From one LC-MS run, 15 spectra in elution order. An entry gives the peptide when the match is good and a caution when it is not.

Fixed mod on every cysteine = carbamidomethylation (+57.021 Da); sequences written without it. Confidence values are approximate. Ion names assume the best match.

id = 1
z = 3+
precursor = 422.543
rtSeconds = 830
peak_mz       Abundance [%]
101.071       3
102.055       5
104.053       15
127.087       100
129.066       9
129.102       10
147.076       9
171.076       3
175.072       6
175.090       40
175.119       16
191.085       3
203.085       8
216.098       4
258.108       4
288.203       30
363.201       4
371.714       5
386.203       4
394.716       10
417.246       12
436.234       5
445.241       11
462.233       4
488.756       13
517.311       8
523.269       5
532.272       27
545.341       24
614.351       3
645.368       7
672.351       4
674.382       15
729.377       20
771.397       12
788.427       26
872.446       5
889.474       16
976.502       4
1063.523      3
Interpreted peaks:
175.12 → y1
288.20 → y2
417.25 → y3
545.34 → y4
674.38 → y5
788.43 → y6
394.72 → y6^2+
889.47 → y7
445.24 → y7^2+
771.40 → y6-NH3
386.20 → y6-NH3^2+
872.45 → y7-NH3
436.23 → y7-H2O^2+
191.09 → a2
102.06 → imm(E)
104.05 → imm(M)
Peptide call: AM[+15.9949]SATNEKEIR
Posterior probability: 0.98
Also possible: none
Elemental formula: C50H88N16O20S
Theoretical neutral mass: 1264.6082 Da
Explained intensity: 41%

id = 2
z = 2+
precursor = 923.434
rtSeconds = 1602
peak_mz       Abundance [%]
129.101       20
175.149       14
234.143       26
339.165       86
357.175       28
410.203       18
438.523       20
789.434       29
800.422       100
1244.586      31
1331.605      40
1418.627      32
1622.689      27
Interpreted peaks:
234.14 → y2
800.42 → y8
1244.59 → y12
1331.61 → y13
1418.63 → y14
357.18 → b3
129.10 → y1-H2O
339.17 → b3-H2O
410.20 → b4-H2O
Peptide call: EVQASSSENNPNAANVSK
Posterior probability: 0.90
Also possible: none
Elemental formula: C73H120N24O32
Theoretical neutral mass: 1844.8500 Da
Explained intensity: 81%

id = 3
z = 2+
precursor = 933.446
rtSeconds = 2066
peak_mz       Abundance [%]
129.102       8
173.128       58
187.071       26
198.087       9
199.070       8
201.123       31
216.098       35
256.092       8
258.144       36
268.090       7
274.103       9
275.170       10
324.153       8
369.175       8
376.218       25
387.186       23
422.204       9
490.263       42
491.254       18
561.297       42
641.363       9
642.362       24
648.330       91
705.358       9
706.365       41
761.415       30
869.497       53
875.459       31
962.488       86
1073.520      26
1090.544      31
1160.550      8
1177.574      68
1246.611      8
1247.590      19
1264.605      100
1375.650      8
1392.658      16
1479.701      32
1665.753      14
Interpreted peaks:
275.17 → y2
376.22 → y3
490.26 → y4
561.30 → y5
648.33 → y6
761.42 → y7
875.46 → y8
962.49 → y9
1090.54 → y10
1177.57 → y11
1264.61 → y12
1392.66 → y13
1479.70 → y14
1665.75 → y16
201.12 → b2
258.14 → b3
387.19 → b4
129.10 → y1-H2O
1073.52 → y10-NH3
1160.55 → y11-NH3
1246.61 → y12-H2O
1247.59 → y12-NH3
1375.65 → y13-NH3
369.18 → b4-H2O
173.13 → a2
187.07 → internal GE
198.09 → internal SQ-H2O
216.10 → internal SQ
256.09 → internal GES-H2O
274.10 → internal GES
Peptide call: SLGESQSSQSNLSANTQK
Posterior probability: 0.99
Also possible: none
Elemental formula: C73H124N24O33
Theoretical neutral mass: 1864.8763 Da
Explained intensity: 83%

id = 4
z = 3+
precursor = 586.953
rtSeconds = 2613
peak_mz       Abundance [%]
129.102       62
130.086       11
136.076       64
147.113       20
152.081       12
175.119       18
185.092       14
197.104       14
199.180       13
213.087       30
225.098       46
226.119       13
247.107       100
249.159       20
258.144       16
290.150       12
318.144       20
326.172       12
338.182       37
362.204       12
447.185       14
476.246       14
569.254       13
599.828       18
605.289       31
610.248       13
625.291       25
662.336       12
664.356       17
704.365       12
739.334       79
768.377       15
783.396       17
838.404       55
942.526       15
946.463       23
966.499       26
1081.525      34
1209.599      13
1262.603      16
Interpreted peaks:
175.12 → y1
338.18 → y2
625.29 → y5
739.33 → y6
838.40 → y7
966.50 → y8
1081.53 → y9
225.10 → b2
197.10 → a2
185.09 → internal SP
213.09 → internal PD
326.17 → internal PDL
569.25 → internal PDLQD
136.08 → imm(Y)
Peptide call: HSPDLQDKVNSAEYR
Posterior probability: 0.99
Also possible: none
Elemental formula: C74H115N23O27
Theoretical neutral mass: 1757.8333 Da
Explained intensity: 46%

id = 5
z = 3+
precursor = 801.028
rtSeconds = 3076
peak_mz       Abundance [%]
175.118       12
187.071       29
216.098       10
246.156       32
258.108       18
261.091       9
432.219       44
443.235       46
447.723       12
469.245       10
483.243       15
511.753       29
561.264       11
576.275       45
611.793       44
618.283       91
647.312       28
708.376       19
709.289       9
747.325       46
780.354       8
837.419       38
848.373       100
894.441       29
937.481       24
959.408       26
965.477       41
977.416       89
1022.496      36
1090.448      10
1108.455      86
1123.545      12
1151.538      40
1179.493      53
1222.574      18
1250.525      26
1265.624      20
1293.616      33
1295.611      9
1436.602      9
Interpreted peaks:
175.12 → y1
246.16 → y2
432.22 → y4
561.26 → y5
618.28 → y6
747.33 → y7
848.37 → y8
977.42 → y9
1108.46 → y10
1179.49 → y11
1250.53 → y12
1436.60 → y14
216.10 → b2
443.24 → b4
708.38 → b7
837.42 → b8
894.44 → b9
447.72 → b9^2+
965.48 → b10
483.24 → b10^2+
1022.50 → b11
511.75 → b11^2+
1151.54 → b12
576.28 → b12^2+
1222.57 → b13
611.79 → b13^2+
1293.62 → b14
647.31 → b14^2+
959.41 → y9-H2O
1090.45 → y10-H2O
937.48 → a10
1123.55 → a12
1265.62 → a14
187.07 → internal EG
258.11 → internal AEG
261.09 → internal ME
Peptide call: TNARPPAEGAGEAAMETEGEGEAR
Posterior probability: 0.99
Also possible: none
Elemental formula: C95H153N31O40S
Theoretical neutral mass: 2400.0612 Da
Explained intensity: 97%

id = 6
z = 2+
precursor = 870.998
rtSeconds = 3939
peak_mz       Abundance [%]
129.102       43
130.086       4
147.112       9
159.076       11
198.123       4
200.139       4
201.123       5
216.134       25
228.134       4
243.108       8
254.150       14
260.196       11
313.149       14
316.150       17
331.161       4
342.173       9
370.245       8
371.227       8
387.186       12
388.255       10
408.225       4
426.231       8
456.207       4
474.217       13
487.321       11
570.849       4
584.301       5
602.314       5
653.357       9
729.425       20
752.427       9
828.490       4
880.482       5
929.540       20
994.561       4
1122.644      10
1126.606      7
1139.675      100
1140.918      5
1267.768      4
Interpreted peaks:
147.11 → y1
260.20 → y2
388.26 → y3
487.32 → y4
729.43 → y6
828.49 → y7
929.54 → y8
1139.68 → y10
1267.77 → y11
159.08 → b2
387.19 → b4
474.22 → b5
602.31 → b6
1126.61 → b11
129.10 → y1-H2O
130.09 → y1-NH3
370.25 → y3-H2O
371.23 → y3-NH3
1122.64 → y10-NH3
254.15 → b3-H2O
456.21 → b5-H2O
584.30 → b6-H2O
994.56 → b10-H2O
198.12 → internal SK-H2O
200.14 → internal QV-CO
201.12 → internal SL
216.13 → internal SK
228.13 → internal QV
243.11 → internal NQ
313.15 → internal DSK-H2O
316.15 → internal SLD
331.16 → internal DSK
342.17 → internal VNQ
653.36 → internal PITVNQ
Peptide call: ASLDSKPITVNQVQLK
Posterior probability: 0.99
Also possible: none
Elemental formula: C76H133N21O25
Theoretical neutral mass: 1739.9781 Da
Explained intensity: 93%

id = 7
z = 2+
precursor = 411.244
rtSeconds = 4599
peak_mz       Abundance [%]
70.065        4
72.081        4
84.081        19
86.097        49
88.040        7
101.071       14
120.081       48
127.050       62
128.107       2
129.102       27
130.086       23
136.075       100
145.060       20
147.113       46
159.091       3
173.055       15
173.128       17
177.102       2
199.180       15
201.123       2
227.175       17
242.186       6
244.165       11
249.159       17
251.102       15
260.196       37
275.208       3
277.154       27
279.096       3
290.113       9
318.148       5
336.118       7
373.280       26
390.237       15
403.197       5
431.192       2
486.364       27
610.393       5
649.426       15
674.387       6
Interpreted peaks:
147.11 → y1
260.20 → y2
373.28 → y3
486.36 → y4
649.43 → y5
173.06 → b2
336.12 → b3
129.10 → y1-H2O
130.09 → y1-NH3
242.19 → y2-H2O
431.19 → b4-H2O
145.06 → a2
199.18 → internal LL-CO
227.18 → internal LL
249.16 → internal YL-CO
251.10 → internal DY-CO
277.15 → internal YL
279.10 → internal DY
390.24 → internal YLL
84.08 → imm(K-NH3)
86.10 → imm(L/I)
88.04 → imm(D)
136.08 → imm(Y)
Peptide call: GDYLLLK
Posterior probability: 0.99
Also possible: none
Elemental formula: C39H64N8O11
Theoretical neutral mass: 820.4695 Da
Explained intensity: 72%

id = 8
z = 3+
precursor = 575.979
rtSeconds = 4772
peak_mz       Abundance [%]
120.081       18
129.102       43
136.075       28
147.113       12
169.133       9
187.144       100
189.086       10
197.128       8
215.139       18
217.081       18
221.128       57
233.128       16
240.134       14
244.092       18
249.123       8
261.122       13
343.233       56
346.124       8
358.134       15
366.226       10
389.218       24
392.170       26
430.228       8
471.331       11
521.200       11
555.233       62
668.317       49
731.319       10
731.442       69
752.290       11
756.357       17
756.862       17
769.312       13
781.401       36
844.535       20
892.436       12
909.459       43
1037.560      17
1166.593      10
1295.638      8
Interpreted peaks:
147.11 → y1
343.23 → y3
471.33 → y4
731.44 → y6
366.23 → y6^2+
844.54 → y7
249.12 → b2
769.31 → b6
129.10 → y1-H2O
752.29 → b6-NH3
781.40 → b13-H2O^2+
221.13 → a2
358.13 → internal NEN
389.22 → internal PYK
521.20 → internal NENY
120.08 → imm(F)
136.08 → imm(Y)
Peptide call: TFNENYIIPYKPVK
Posterior probability: 0.99
Also possible: none
Elemental formula: C83H124N18O22
Theoretical neutral mass: 1724.9138 Da
Explained intensity: 46%

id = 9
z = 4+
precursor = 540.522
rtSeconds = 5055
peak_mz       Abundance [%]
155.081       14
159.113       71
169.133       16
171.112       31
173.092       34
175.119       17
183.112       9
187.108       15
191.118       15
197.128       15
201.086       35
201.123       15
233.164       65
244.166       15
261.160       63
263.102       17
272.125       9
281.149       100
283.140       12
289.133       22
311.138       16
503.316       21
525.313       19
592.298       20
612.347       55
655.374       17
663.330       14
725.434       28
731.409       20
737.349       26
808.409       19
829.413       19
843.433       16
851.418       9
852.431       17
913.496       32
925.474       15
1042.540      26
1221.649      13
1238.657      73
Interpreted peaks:
525.31 → y4
612.35 → y5
725.43 → y6
913.50 → y8
1042.54 → y9
1238.66 → y11
171.11 → b2
1221.65 → y11-NH3
272.13 → internal AEA
Peptide call: VAEAFDCKPVEGMLSHQLK
Posterior probability: 0.90
Also possible: none
Elemental formula: C94H151N25O29S2
Theoretical neutral mass: 2158.0551 Da
Explained intensity: 27%

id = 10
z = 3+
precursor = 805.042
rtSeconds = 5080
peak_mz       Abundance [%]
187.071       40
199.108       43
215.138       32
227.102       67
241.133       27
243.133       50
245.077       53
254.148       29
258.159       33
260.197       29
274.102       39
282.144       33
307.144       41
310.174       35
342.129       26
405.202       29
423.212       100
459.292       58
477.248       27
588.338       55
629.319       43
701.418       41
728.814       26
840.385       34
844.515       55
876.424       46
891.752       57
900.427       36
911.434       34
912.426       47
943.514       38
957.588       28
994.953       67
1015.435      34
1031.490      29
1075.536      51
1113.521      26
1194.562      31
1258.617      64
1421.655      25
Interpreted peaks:
260.20 → y2
459.29 → y4
588.34 → y5
701.42 → y6
943.51 → y8
1258.62 → y11
274.10 → b3
Peptide call: SADELM[+15.9949]NYSKGEENQIEAQIK
Posterior probability: 0.90
Also possible: none
Elemental formula: C100H161N27O40S
Theoretical neutral mass: 2412.1115 Da
Explained intensity: 20%

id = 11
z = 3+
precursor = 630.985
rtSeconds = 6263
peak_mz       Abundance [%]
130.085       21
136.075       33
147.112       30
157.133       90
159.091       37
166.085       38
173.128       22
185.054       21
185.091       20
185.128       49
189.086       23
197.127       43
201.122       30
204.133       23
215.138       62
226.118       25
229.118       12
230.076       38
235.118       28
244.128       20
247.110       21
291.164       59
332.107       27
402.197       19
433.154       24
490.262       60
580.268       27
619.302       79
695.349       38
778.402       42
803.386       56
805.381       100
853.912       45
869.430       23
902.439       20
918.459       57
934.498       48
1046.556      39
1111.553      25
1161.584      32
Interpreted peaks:
147.11 → y1
204.13 → y2
291.16 → y3
490.26 → y5
619.30 → y6
805.38 → y7
918.46 → y8
1046.56 → y9
1161.58 → y10
695.35 → y12^2+
803.39 → y14^2+
853.91 → y15^2+
185.13 → b2
130.09 → y1-NH3
402.20 → y4-NH3
157.13 → a2
189.09 → internal TS
197.13 → internal LT-H2O
201.12 → internal DL-CO
215.14 → internal LT
229.12 → internal DL
244.13 → internal DK
332.11 → internal SED
433.15 → internal TSED
159.09 → imm(W)
Peptide call: ALTSEDLDKLWEAQSGK
Posterior probability: 0.99
Also possible: none
Elemental formula: C82H131N21O30
Theoretical neutral mass: 1889.9371 Da
Explained intensity: 71%

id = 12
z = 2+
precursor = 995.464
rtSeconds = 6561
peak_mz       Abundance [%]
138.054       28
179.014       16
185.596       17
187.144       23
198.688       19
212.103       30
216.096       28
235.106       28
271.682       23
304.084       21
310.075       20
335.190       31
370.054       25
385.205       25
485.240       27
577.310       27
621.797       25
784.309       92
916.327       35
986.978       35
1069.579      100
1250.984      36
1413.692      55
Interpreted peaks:
335.19 → y3
577.31 → y5
916.33 → b8
Peptide call: HTNMDAMDLGVLDIETSK
Posterior probability: 0.60
Also possible: none

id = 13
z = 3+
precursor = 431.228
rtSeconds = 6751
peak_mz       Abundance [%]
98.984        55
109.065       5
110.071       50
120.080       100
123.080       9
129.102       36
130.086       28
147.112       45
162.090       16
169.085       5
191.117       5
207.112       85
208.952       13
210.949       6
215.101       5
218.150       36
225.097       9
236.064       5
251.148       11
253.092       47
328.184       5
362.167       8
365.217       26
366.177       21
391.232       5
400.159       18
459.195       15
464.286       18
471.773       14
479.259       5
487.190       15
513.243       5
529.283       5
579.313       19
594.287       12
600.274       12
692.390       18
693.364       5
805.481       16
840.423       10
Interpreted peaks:
147.11 → y1
218.15 → y2
365.22 → y3
464.29 → y4
579.31 → y5
692.39 → y6
805.48 → y7
471.77 → y8^2+
529.28 → y9^2+
487.19 → b4
600.27 → b5
129.10 → y1-H2O
130.09 → y1-NH3
207.11 → a2
459.20 → a4
215.10 → internal DV
225.10 → internal DH-CO
251.15 → internal HL
253.09 → internal DH
328.18 → internal IDV
362.17 → internal DVF
366.18 → internal DHL
400.16 → internal FDH
479.26 → internal DHLI
513.24 → internal FDHL
110.07 → imm(H)
120.08 → imm(F)
Peptide call: SFDHLIDVFAK
Posterior probability: 0.99
Also possible: none
Elemental formula: C61H90N14O17
Theoretical neutral mass: 1290.6608 Da
Explained intensity: 82%

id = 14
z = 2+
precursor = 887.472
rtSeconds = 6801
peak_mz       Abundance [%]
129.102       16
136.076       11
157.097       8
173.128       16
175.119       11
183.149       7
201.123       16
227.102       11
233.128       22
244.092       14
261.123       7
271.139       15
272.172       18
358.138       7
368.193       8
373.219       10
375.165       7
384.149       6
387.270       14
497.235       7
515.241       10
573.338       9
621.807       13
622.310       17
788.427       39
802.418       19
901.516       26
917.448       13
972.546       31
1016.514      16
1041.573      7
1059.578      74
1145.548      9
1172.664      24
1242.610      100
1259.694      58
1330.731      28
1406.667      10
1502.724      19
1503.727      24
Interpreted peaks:
175.12 → y1
272.17 → y2
373.22 → y3
573.34 → y5
788.43 → y7
901.52 → y8
972.55 → y9
1059.58 → y10
1172.66 → y11
1259.69 → y12
1330.73 → y13
201.12 → b2
515.24 → b5
1041.57 → y10-H2O
497.24 → b5-H2O
173.13 → a2
244.09 → internal DQ
Peptide call: SLDQASLSAISQSLTPR
Posterior probability: 0.99
Also possible: none
Elemental formula: C74H128N22O28
Theoretical neutral mass: 1772.9268 Da
Explained intensity: 51%
Another precursor seems to contribute: GVNPYPEVDNWDVLR (2+, m/z 886.93): b2 157.10, b3 271.14, b4 368.19, y3 387.27, y6 802.42, y7 917.45, y8 1016.51, y10 1242.61, y12 1502.72

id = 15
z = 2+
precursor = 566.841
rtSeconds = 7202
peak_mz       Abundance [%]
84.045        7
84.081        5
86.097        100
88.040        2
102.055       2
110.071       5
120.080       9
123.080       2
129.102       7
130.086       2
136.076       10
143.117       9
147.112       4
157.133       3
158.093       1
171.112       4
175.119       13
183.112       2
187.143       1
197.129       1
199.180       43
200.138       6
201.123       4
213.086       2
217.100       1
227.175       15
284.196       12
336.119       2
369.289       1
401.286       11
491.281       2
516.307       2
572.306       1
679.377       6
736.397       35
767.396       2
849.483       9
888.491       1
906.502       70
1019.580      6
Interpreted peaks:
175.12 → y1
401.29 → y3
516.31 → y4
679.38 → y5
736.40 → y6
849.48 → y7
906.50 → y8
1019.58 → y9
227.18 → b2
284.20 → b3
158.09 → y1-NH3
888.49 → y8-H2O
199.18 → a2
143.12 → internal LG-CO
171.11 → internal LG
336.12 → internal GYD
86.10 → imm(L/I)
88.04 → imm(D)
136.08 → imm(Y)
Peptide call: LLGLGYDLLR
Posterior probability: 0.99
Also possible: none
Elemental formula: C53H89N13O14
Theoretical neutral mass: 1131.6652 Da
Explained intensity: 84%

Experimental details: The sample was prepared from Mytilus edulis. Experimental condition: material: digestive gland mitochondria; extract: phosphoprotein enrichment; treatment: hypoxia-reoxygenation (10 min anoxia, 15 min reoxygenation). The proteins underwent trypsin digestion. Instrument: Q Exactive.